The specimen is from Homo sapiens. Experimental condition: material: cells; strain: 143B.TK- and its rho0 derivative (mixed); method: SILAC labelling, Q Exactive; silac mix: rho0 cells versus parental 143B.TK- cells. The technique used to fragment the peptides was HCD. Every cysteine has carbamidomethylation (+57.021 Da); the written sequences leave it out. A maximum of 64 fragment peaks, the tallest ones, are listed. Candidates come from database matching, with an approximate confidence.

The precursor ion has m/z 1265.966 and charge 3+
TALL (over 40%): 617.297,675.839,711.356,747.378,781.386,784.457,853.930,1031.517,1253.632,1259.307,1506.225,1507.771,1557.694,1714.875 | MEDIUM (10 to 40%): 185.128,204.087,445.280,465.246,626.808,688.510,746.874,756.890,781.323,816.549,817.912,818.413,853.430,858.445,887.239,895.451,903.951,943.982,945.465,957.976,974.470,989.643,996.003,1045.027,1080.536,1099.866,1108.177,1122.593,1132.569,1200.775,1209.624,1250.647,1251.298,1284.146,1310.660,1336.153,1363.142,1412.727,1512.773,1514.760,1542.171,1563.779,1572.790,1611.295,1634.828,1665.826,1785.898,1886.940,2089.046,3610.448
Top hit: RQPRGGEDTCEDMAAQACGAAAAAALVALVPWLRGR - 0.60; none of these - 0.40
Neutral mass: 3794.876 Da
Annotation:
m/z 784.457: y6
m/z 1563.779: y30-H2O++